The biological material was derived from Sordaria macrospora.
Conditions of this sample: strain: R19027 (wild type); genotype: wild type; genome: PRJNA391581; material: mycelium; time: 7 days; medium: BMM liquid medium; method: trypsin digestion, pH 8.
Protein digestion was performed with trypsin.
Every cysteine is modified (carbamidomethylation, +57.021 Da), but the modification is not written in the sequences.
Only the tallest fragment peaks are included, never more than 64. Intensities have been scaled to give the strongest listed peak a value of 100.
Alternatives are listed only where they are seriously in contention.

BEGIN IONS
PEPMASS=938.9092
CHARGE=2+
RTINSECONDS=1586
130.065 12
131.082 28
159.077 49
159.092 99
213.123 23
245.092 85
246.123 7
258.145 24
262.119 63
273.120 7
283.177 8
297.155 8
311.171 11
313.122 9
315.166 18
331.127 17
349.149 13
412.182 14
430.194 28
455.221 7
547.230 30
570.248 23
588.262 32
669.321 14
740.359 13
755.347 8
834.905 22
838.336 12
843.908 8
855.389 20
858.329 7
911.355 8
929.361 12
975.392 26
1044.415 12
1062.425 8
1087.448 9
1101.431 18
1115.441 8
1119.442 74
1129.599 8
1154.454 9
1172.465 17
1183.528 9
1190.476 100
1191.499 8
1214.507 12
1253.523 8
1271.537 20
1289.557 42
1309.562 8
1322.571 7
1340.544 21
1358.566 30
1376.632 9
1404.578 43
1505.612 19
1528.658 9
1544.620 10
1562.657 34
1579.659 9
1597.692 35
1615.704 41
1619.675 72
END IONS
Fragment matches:
y_2 +WG 262.119
y_3 +S 349.149
y_10 838.336
y_11 +H 975.392
y_12 +S 1062.425
y_13 +G 1119.442
y_14 +A 1190.476
y_15 +V 1289.557
y_16 +D 1404.578
y_17 +T 1505.612
y_18 +G 1562.657
y_19 +G 1619.675
b_2 +SA 159.077
b_3 +V 258.145
b_4 +G 315.166
b_7 +GTD 588.262
b_14 1183.528
b_19 1528.658
b_20 +S 1615.704
y_12-H2O 1044.415
y_13-H2O 1101.431
y_14-H2O 1172.465
y_15-H2O 1271.537
y_18-H2O 1544.620
b_4-H2O 297.155
b_6-H2O 455.221
b_7-H2O 570.248
b_8-H2O 669.321
b_9-H2O 740.359
b_16-H2O 1309.562
b_20-H2O 1597.692
a_2 131.082
int. GGTD 331.127
Imm-W 159.092
Proposed sequence: SAVGGTDVAGSHGSGSGSGSWG
Estimated confidence: 0.99
Alternatives: -
PTMs: none; Chemical formula: C75H113N25O32; Cleavages seen: 14 of 21; Organism: Sordaria macrospora; Cleavage: one end was not made by the enzyme; Residues the ladder does not order: S1-A2, G13-S14, G15-G19, W21-G22